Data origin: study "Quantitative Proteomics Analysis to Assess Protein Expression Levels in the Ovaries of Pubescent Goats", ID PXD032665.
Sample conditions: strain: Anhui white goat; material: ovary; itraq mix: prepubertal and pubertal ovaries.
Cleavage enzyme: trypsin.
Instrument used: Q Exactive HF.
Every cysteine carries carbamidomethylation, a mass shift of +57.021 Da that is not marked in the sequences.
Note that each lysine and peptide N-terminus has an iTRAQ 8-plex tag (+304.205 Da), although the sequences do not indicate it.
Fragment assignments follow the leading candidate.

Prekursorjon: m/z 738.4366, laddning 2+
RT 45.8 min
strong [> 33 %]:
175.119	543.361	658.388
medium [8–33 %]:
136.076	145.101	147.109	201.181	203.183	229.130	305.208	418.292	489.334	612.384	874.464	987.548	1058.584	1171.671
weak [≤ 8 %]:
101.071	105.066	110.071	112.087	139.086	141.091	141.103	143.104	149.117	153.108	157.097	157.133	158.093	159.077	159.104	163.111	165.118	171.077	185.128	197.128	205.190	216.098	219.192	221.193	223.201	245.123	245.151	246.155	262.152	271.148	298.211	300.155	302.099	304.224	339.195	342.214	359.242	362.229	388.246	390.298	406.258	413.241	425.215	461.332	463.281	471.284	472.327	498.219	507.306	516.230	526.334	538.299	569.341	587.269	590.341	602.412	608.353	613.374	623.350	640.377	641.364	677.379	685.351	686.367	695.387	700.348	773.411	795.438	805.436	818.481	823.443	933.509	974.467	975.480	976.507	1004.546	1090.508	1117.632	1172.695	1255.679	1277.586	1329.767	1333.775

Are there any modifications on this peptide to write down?
Yes, specifically deamidation on N6.

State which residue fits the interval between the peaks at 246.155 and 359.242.
Observed difference: 113.087. Matching residue: leucine or isoleucine (L/I). Residue mass: 113.084.

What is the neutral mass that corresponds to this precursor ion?
Taking the proton mass 1.00728 off the m/z and then multiplying by 2 gives 1474.859 Da.

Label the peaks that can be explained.
y1+ +R	175.119
y2+ +A	246.155
y3+ +I	359.242
y4+ +L	472.327
y5+ +A	543.361
y6+ +N(deam)	658.388
y7+ +D	773.411
y8+ +T	874.464
y9+ +L	987.548
y10+ +A	1058.584
b1+ +I	418.292
b2+ +A	489.334
b3+ +L	602.412
b5+ +TD	818.481
b6+ +N(deam)	933.509
b7+ +A	1004.546
b8+ +L	1117.632
y1-NH3+	158.093
y2-NH3+	229.130
y3-NH3+	342.214
y5-NH3+	526.334
y6-NH3+	641.364
a1+	390.298
a2+	461.332
internal AL-CO	157.133
internal AL	185.128
internal ALI	298.211
internal N(deam)AL	300.155
internal DN(deam)A	302.099
internal N(deam)ALI	413.241
Imm-R-NH3	112.087

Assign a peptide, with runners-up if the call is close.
{"IALTDN(deam)ALIAR": "99%"}